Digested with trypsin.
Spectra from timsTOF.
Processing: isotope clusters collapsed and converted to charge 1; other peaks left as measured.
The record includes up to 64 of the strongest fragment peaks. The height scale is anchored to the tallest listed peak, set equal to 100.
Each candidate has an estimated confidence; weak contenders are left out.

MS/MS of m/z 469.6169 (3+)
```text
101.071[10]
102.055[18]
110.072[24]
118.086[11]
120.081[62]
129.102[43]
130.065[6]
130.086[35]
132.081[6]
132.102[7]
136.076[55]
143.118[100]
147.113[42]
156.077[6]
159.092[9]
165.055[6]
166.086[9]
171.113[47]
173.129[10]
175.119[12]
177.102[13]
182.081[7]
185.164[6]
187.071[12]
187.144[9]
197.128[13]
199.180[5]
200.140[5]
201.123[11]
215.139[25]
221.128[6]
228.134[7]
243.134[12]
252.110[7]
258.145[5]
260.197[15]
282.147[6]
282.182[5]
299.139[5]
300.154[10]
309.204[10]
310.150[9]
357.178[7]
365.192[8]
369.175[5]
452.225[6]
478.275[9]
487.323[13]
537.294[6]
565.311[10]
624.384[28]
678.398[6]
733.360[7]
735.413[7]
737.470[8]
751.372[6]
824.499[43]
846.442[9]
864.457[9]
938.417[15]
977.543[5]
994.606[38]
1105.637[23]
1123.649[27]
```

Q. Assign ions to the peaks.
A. 147.113 [y1], 260.197 [y2], 187.144 [y3++], 487.323 [y4], 624.384 [y5], 737.470 [y6], 824.499 [y7], 994.606 [y9], 1123.649 [y10], 171.113 [b2], 129.102 [y1-H2O], 130.086 [y1-NH3], 1105.637 [y10-H2O], 143.118 [a2], 173.129 [internal LS-CO], 187.071 [internal EG], 200.140 [internal NI-CO], 201.123 [internal LS], 215.139 [internal IE-CO], 228.134 [internal NI], 243.134 [internal IE], 252.110 [internal HN], 258.145 [internal GLS], 282.147 [internal GIE-H2O], 300.154 [internal GIE], 357.178 [internal GIEG], 365.192 [internal LHN], 452.225 [internal SLHN], 478.275 [internal LHNI], 102.055 [E immonium], 110.072 [H immonium]

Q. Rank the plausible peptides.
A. LGIEGLSLHNILK (0.99)

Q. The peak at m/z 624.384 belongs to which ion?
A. The peak at m/z 624.384 is y5: the last 5 residues (HNILK), charge 1+.

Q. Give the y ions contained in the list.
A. y1, y2, y3, y4, y5, y6, y7, y9 and y10.

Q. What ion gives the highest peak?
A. The annotation at m/z 143.118 is a2, which stands for the first 2 residues (LG), charge 1+, minus CO.

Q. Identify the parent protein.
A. UDP-glucose:glycoprotein glucosyltransferase 1 (Uggt1, Q6P5E4), residues 427 to 439.